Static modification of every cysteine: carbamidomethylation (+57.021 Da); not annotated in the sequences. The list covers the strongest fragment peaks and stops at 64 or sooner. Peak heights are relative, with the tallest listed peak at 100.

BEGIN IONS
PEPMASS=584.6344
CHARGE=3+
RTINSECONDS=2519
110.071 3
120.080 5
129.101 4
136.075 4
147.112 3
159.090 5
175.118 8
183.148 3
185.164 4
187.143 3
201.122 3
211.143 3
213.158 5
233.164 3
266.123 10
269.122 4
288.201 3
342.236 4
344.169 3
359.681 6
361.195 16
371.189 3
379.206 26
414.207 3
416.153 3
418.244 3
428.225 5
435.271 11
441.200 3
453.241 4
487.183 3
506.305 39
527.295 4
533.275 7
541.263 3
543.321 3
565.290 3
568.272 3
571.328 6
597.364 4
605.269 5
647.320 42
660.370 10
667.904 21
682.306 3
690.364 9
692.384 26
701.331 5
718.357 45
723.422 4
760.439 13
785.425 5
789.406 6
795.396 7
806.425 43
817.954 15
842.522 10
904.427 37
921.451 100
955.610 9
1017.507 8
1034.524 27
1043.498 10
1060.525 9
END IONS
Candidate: HQIPGNALDNWAFLR, confident
Formula: C80H118N24O21; Explained intensity: 71%; Cleavages seen: 12 of 14; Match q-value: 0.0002; Precursor neutral mass: 1750.881 Da; Order not fixed by the main ion series: H1-Q2, P4-G5
Peak annotations: 175.12 [y1], 288.20 [y2], 435.27 [y3], 506.31 [y4], 692.38 [y5], 806.43 [y6], 921.45 [y7], 1034.52 [y8], 266.12 [b2], 379.21 [b3], 533.28 [b5], 647.32 [b6], 718.36 [b7], 359.68 [b7 2+], 418.24 [y3-NH3], 904.43 [y7-NH3], 1017.51 [y8-NH3], 361.20 [b3-H2O], 701.33 [b7-NH3], 690.36 [a7], 183.15 [int(IP-CO)], 211.14 [int(IP)], 269.12 [int(PGN)], 416.15 [int(DNW)], 453.24 [int(PGNAL)], 568.27 [int(PGNALD)], 110.07 [imm. H], 120.08 [imm. F], 159.09 [imm. W]

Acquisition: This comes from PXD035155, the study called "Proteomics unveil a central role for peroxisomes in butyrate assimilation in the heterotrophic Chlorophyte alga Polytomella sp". Sample: Polytomella sp. SAG 198.80. The sample: strain: SAG 198.80; material: cells; medium: HAP medium with acetate (1 gC/L); time: exponential growth phase. Proteins were cut into peptides with trypsin. MS/MS acquired on Q Exactive HF.